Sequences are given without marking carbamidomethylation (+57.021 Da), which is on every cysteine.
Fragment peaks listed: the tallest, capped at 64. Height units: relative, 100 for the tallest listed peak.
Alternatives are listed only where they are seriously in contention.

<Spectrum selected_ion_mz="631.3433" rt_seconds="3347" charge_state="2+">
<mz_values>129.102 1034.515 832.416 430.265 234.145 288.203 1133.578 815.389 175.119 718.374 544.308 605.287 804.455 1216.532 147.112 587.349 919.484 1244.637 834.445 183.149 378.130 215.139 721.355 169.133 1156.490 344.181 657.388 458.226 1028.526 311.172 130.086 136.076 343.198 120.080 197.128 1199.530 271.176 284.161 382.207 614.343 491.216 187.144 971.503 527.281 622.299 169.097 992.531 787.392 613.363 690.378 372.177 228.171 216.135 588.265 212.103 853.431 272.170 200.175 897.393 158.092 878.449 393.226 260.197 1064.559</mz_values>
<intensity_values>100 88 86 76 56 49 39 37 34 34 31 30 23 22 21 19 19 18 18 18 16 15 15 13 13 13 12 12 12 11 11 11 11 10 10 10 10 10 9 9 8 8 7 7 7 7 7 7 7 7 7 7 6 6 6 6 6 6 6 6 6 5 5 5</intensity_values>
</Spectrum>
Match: KVN[Deamidated]DFINPVSK - 0.99
Theoretical neutral mass: 1260.6714 Da; Precursor error: +0.5 ppm; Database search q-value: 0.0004
Fragment assignments:
- 129.102: y1-H2O
- 1034.515: y9
- 832.416: b7
- 430.265: y4
- 234.145: y2
- 1133.578: y10
- 815.389: b7-NH3
- 718.374: b6
- 544.308: y5
- 605.287: b5
- 804.455: y7
- 147.112: y1
- 919.484: y8
- 378.130: internal N[Deamidated]DF
- 169.133: internal PV-CO
- 657.388: y6
- 458.226: b4
- 1028.526: b9
- 311.172: internal NPV
- 130.086: y1-NH3
- 343.198: b3
- 120.080: immonium F
- 197.128: internal PV
- 284.161: internal PVS
- 491.216: internal N[Deamidated]DFI
- 527.281: y5-NH3
- 690.378: a6
- 228.171: b2
- 216.135: y2-H2O
- 588.265: b5-NH3
- 212.103: internal NP
- 200.175: a2

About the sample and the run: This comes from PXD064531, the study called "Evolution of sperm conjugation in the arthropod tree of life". Sample details: organism: Cuerna striata; material: spermatostyles (pooled from several males); extract: SDS-PAGE gel slice, in-gel tryptic digest; fraction: gel slice 3. The peptides result from digestion with trypsin. Data were collected on Orbitrap Fusion Lumos.